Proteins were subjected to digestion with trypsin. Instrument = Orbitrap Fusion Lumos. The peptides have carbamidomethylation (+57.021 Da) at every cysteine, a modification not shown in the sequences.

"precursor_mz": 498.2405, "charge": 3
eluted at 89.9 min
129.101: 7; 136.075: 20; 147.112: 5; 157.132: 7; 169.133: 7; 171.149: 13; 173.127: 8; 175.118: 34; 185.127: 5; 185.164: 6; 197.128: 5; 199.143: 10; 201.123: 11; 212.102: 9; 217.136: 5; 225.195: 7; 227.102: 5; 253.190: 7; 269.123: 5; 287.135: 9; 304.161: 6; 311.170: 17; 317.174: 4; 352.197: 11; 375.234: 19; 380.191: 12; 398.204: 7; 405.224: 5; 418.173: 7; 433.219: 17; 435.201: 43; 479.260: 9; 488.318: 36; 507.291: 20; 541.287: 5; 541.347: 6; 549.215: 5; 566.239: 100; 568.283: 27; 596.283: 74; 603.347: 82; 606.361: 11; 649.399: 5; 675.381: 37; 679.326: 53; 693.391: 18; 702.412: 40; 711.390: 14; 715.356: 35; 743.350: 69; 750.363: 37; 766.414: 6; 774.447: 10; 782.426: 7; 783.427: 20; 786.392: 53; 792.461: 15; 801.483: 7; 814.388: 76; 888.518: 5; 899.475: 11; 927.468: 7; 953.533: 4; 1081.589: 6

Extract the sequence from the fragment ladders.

The uncharged mass of the precursor at m/z 498.2405 (3+) is 1491.700 Da.

With water plus a proton (19.018) as the starting point, the y ladder from the C-terminus reads:
y1 175.118: +156.100 = R
y2 304.161: +129.043 = E
y3 435.201: +131.040 = M
y4 566.239: +131.038 = M
y5 679.326: +113.087 = L/I
y6 750.363: +71.037 = A
Taking the last y ion from MH+ leaves 742.34 = an unassigned stretch

b series from the N-terminal end, starting value H+ (1.007):
b(n) 433.219: +432.212 = an unassigned stretch
b(n) 596.283: +163.064 = Y
b(n) 743.350: +147.067 = F
b(n) 814.388: +71.038 = A
b(n) 927.468: +113.080 = L/I

What the steps support is {432.212}YFALMMER; they leave the rest open. Read L as L or I.

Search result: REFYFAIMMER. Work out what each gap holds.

432.212 = REF (calculated 432.212)
Calculated mass 1491.700 Da; observed 1491.700 Da.

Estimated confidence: high
Assigned peaks:
| m/z | ion |
|---|---|
| 136.075 | Y immonium |
| 157.132 | AI-CO internal |
| 175.118 | y1+ |
| 185.127 | AI internal |
| 269.123 | b2-NH3+ |
| 287.135 | y2-NH3+ |
| 304.161 | y2+ |
| 405.224 | a3+ |
| 418.173 | y3-NH3+ |
| 433.219 | b3+ |
| 435.201 | y3+ |
| 549.215 | y4-NH3+ |
| 566.239 | y4+ |
| 568.283 | a4+ |
| 596.283 | b4+ |
| 679.326 | y5+ |
| 715.356 | a5+ |
| 743.350 | b5+ |
| 750.363 | y6+ |
| 786.392 | a6+ |
| 814.388 | b6+ |
| 899.475 | a7+ |
| 927.468 | b7+ |
Looks chimeric with: VPVPNVSVVDLTVR, charge 3, m/z 498.63; its peaks: b2+ 197.128, y3+ 375.234, y4+ 488.318, b5+ 507.291, y5+ 603.347, b6+ 606.361, b7+ 693.391, y6+ 702.412, b8+ 792.461, y7+ 801.483, y8+ 888.518